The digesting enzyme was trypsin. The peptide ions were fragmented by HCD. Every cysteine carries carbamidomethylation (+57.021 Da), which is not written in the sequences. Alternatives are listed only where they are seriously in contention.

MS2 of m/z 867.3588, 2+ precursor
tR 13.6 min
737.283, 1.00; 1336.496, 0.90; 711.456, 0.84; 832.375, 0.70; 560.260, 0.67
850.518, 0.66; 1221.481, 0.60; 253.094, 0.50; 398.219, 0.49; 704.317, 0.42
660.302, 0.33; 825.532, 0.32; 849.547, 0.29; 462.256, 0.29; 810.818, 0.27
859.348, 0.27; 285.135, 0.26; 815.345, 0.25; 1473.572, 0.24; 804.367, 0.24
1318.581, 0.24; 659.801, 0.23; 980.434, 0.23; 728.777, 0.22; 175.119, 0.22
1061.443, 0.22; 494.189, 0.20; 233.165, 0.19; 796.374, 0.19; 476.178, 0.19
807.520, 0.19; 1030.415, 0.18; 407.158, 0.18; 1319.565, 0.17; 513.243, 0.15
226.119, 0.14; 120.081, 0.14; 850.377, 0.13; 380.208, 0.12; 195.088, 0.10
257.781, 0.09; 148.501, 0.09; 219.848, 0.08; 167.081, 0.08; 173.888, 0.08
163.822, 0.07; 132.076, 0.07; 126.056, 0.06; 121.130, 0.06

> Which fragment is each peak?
{"imm. F": 120.08, "y1": 175.12, "a2": 233.17, "internal-HD": 253.09, "internal-FH": 285.14, "b3-18": 380.21, "b3": 398.22, "b4": 513.24, "y4": 560.26, "y6": 704.32, "y12-17^2": 728.78, "y12^2": 737.28, "y13^2": 810.82, "y7-17": 815.35, "y7": 832.38, "b8": 1030.42, "y9": 1061.44, "y10": 1221.48, "y11": 1336.50, "y12": 1473.57}

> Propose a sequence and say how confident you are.
IFHDCNDQGSPCQR, confident

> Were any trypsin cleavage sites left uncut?
Missed sites: 0.